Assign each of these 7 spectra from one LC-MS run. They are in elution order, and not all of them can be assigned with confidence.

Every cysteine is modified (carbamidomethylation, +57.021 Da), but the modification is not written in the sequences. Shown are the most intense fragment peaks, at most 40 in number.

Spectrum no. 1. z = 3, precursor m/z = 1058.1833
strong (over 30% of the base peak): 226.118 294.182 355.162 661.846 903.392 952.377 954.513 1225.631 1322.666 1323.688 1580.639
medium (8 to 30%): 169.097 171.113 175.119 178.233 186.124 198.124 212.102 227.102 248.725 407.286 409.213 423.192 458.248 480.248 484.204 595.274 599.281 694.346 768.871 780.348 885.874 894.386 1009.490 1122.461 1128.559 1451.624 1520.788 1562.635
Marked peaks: 175.119 y1 | 458.248 y3 | 954.513 y9 | 1128.559 y11 | 1225.631 y12 | 1322.666 y13 | 661.846 y13²⁺ | 1520.788 y15 | 226.118 int. PAG | 480.248 int. PTPPS
Best hit: GTPVHT[Phospho]PKESPAGTPNPTPPSSPSVGGVPWR isolated at M+1 (unlikely, 25%) or GT[Phospho]PVHTPKESPAGTPNPTPPSSPSVGGVPWR isolated at M+1 (unlikely, 15%) or GTPVHTPKES[Phospho]PAGTPNPTPPSSPSVGGVPWR isolated at M+1 (unlikely, 10%) or GTPVHTPKESPAGT[Phospho]PNPTPPSSPSVGGVPWR isolated at M+1 (unlikely, 10%) or none of these (possible, 40%)
The doubt is over which residue is modified.
Measured neutral mass: 3171.528 Da (M+1 peak)

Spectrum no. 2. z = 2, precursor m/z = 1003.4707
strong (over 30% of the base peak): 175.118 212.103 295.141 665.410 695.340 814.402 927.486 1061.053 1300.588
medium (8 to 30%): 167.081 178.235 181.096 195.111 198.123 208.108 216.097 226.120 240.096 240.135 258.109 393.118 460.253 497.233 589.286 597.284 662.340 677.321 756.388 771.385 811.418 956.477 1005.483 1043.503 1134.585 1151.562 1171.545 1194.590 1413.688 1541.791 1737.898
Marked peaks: 175.118 y1 | 460.253 y4 | 589.286 y5 | 814.402 y7 | 927.486 y8 | 1171.545 y10 | 1300.588 y11 | 1413.688 y12 | 1541.791 y13 | 771.385 y13²⁺ | 1737.898 y15
Best hit: S[Phospho]TPVKLEEDLPQEPTSR (likely, 75%) or ST[Phospho]PVKLEEDLPQEPTSR (unlikely, 15%)
The doubt is over which residue is modified.
Source protein: Alpha-adducin (Add1, Q9QYC0); Position in protein: 613-629; Measured neutral mass: 2004.927 Da

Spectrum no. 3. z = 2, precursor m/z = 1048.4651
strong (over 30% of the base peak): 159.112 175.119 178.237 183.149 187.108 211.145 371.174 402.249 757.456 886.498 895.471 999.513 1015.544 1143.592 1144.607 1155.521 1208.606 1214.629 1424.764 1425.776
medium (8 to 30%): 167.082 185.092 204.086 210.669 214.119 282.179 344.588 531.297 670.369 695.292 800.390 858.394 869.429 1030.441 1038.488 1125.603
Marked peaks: 175.119 y1 | 402.249 y3 | 531.297 y4 | 757.456 y6 | 886.498 y7 | 1015.544 y8 | 1143.592 y9 | 1214.629 y10 | 1424.764 y12 | 1125.603 y9-H2O | 282.179 int. PLA | 371.174 int. CPL | 1425.776 y12 iso1
Best hit: QSDT[Phospho]CPLAQEEILEINR (possible, 55%) or QS[Phospho]DTCPLAQEEILEINR (unlikely, 35%)
The doubt is over which residue is modified.
Source protein: Voltage-gated potassium channel KCNC1 (Kcnc1, P15388); Position in protein: 484-500; Measured neutral mass: 2094.916 Da

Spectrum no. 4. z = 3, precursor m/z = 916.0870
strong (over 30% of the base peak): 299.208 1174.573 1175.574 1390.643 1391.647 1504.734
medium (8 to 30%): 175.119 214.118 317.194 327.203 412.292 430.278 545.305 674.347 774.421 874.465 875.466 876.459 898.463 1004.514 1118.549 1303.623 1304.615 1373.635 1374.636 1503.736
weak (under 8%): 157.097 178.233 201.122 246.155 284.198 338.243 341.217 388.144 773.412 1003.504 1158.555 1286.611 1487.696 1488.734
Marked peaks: 175.119 y1 | 246.155 y2 | 317.194 y3 | 874.465 y8 | 1003.504 y9 | 1174.573 y11 | 1373.635 y13 | 157.097 b2 | 214.118 b3 | 875.466 y8 iso1 | 1004.514 y9 iso1 | 1175.574 y11 iso1 | 1374.636 y13 iso1
Best hit: GVGSSM[Oxidation]AQLLT[Phospho]CAAQGNEHYTGVAAR isolated at M+1 (unlikely, 35%) or GVGSS[Phospho]M[Oxidation]AQLLTCAAQGNEHYTGVAAR isolated at M+1 (unlikely, 30%) or GVGS[Phospho]SM[Oxidation]AQLLTCAAQGNEHYTGVAAR isolated at M+1 (unlikely, 20%) or none of these (unlikely, 15%)
The doubt is over which residue is modified.
Source protein: Talin-2 (Tln2, Q71LX4); Position in protein: 1100-1125; Measured neutral mass: 2745.239 Da (M+1 peak)

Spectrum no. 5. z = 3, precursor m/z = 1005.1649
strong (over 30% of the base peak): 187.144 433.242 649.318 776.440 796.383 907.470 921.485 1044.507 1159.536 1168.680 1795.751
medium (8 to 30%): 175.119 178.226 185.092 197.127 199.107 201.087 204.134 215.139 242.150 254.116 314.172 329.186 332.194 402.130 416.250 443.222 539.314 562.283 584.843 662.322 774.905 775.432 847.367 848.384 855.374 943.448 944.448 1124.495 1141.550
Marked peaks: 175.119 y1 | 539.314 y5 | 921.485 y9 | 774.905 y16²⁺ | 943.448 y28³⁺ | 314.172 b3 | 443.222 b4 | 1044.507 y22-H3PO4²⁺ | 1141.550 y23-NH3²⁺ | 329.186 int. SIQ
Best hit: ALEEALSIQASPSS[Phospho]PPAAFGSPEGVGGHLR isolated at M+1 (unlikely, 25%) or ALEEALSIQAS[Phospho]PSSPPAAFGSPEGVGGHLR isolated at M+1 (unlikely, 20%) or ALEEALSIQASPS[Phospho]SPPAAFGSPEGVGGHLR isolated at M+1 (unlikely, 5%) or none of these (possible, 50%)
The doubt is over which residue is modified.
Measured neutral mass: 3012.473 Da (M+1 peak)

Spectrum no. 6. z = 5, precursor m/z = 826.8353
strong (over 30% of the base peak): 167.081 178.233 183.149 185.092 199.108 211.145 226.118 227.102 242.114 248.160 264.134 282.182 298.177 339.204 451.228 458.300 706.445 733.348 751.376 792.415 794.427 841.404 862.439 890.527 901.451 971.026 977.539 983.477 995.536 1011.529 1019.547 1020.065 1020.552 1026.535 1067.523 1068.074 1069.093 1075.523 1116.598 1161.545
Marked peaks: 248.160 y2 | 458.300 y4 | 890.527 y8 | 794.427 y14²⁺ | 971.026 y17²⁺ | 1019.547 y18²⁺ | 1068.074 y19²⁺ | 1116.598 y20²⁺ | 792.415 y37⁵⁺
Best hit: TAPLAPLQN[Deamidated]GPS[Phospho]LASKPSSPPPPQQFVVQHSLFATPITK (unlikely, 35%) or TAPLAPLQNGPSLASKPSS[Phospho]PPPPQQFVVQHSLFATPITK isolated at M+1 (unlikely, 10%) or TAPLAPLQNGPS[Phospho]LASKPSSPPPPQQFVVQHSLFATPITK isolated at M+1 (unlikely, 5%) or none of these (possible, 50%)
Measured neutral mass: 4129.140 Da

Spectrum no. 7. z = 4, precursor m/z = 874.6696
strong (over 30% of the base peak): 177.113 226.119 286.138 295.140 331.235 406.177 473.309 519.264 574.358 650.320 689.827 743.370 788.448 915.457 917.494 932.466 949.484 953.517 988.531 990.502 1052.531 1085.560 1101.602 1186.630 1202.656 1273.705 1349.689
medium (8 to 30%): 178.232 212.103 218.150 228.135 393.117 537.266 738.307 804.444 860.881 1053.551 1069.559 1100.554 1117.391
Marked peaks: 218.150 y2 | 331.235 y3 | 473.309 y5 | 574.358 y6 | 788.448 y8 | 917.494 y9 | 988.531 y10 | 1101.602 y11 | 1202.656 y12 | 1273.705 y13 | 738.307 b13²⁺ | 1117.391 b10-H2O | 393.117 int. S[Phospho]PQ
Best hit: RLSNVSS[Phospho]S[Phospho]GSINLLES[Phospho]PQLATLAEDVTAALAK (unlikely, 10%) or RLSNVSS[Phospho]SGS[Phospho]INLLES[Phospho]PQLATLAEDVTAALAK (unlikely, 10%) or RLSNVSSS[Phospho]GS[Phospho]INLLES[Phospho]PQLATLAEDVTAALAK (unlikely, 10%) or RLSNVS[Phospho]SS[Phospho]GSINLLES[Phospho]PQLATLAEDVTAALAK (unlikely, 5%) or none of these (likely, 65%)
The doubt is over which residue is modified.
Measured neutral mass: 3494.649 Da

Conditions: The sample was sourced from Mus musculus. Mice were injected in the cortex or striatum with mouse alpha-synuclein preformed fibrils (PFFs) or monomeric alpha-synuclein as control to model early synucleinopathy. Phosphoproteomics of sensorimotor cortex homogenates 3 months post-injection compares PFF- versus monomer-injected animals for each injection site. The protease used was trypsin. Fragment spectra were generated by HCD and measured on Orbitrap Fusion Lumos.